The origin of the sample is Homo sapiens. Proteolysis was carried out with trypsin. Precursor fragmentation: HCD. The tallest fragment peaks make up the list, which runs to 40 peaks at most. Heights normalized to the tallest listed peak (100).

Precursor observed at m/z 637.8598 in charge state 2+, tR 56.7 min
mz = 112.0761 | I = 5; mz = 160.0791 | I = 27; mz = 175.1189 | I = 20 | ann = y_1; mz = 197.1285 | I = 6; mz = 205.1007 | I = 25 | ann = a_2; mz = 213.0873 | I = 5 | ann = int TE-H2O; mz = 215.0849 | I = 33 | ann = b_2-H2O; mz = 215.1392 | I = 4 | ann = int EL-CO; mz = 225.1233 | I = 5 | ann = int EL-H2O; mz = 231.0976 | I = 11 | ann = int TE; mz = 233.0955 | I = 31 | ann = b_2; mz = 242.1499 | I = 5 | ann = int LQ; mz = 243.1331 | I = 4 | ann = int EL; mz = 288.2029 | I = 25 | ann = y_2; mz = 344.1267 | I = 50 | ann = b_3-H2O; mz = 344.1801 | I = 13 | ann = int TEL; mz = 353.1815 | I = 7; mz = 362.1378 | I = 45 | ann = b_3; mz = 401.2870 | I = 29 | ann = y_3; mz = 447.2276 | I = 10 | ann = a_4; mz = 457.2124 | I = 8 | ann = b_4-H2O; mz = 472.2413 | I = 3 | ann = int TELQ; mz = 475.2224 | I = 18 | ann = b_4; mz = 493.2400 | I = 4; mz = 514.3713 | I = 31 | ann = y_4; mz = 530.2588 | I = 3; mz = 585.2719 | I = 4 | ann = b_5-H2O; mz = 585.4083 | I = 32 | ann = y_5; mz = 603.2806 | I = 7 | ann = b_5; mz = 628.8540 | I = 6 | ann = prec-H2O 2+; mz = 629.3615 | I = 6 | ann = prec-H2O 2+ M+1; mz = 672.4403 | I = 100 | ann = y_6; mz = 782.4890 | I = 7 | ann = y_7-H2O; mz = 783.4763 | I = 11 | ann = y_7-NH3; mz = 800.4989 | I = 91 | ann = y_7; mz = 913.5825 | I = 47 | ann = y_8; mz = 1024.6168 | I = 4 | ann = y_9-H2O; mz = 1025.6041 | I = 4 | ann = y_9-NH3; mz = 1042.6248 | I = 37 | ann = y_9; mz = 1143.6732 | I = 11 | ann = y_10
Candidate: MTELQSALLLR (secure)
Formula: C55H99N15O17S; Theoretical neutral mass: 1273.7064 Da; Matched intensity: 93%; Precursor neutral mass: 1273.705 Da